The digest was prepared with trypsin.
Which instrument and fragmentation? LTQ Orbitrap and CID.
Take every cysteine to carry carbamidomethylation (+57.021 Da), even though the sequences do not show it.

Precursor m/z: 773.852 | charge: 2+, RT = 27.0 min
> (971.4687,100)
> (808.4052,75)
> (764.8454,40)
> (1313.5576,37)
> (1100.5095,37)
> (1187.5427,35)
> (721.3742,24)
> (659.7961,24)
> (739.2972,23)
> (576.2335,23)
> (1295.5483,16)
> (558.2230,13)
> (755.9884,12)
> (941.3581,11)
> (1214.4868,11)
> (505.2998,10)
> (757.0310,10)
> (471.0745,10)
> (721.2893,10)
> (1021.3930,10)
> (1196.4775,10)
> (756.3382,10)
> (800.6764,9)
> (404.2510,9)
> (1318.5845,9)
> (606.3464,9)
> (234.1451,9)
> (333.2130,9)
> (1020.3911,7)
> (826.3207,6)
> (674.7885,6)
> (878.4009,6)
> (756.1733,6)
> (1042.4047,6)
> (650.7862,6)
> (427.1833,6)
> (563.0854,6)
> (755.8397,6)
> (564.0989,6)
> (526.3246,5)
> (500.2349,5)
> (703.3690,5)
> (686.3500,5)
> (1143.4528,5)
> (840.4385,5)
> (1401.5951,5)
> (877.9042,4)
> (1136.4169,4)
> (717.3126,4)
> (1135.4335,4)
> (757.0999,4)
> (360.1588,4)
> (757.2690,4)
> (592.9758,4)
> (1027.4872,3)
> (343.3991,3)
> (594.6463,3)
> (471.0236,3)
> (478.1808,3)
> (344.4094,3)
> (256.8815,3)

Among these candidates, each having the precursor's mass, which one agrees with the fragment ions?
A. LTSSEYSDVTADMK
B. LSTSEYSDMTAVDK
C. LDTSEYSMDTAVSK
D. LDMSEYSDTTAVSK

Select D (LDMSEYSDTTAVSK). Series b and y, matched ions: 1 for A, 1 for B, 11 for C and 21 for D.

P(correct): 99%
Fragment ions:
* 234.1451 = y2
* 333.2130 = y3
* 404.2510 = y4
* 505.2998 = y5
* 606.3464 = y6
* 721.3742 = y7
* 808.4052 = y8
* 971.4687 = y9
* 1100.5095 = y10
* 1187.5427 = y11
* 1318.5845 = y12
* 659.7961 = y12++
* 717.3126 = y13++
* 360.1588 = b3
* 576.2335 = b5
* 739.2972 = b6
* 941.3581 = b8
* 1042.4047 = b9
* 1143.4528 = b10
* 1214.4868 = b11
* 1313.5576 = b12
* 703.3690 = y7-H2O
* 650.7862 = y12-H2O++
* 558.2230 = b5-H2O
* 721.2893 = b6-H2O
* 1196.4775 = b11-H2O
* 1295.5483 = b12-H2O
* 764.8454 = precursor-H2O++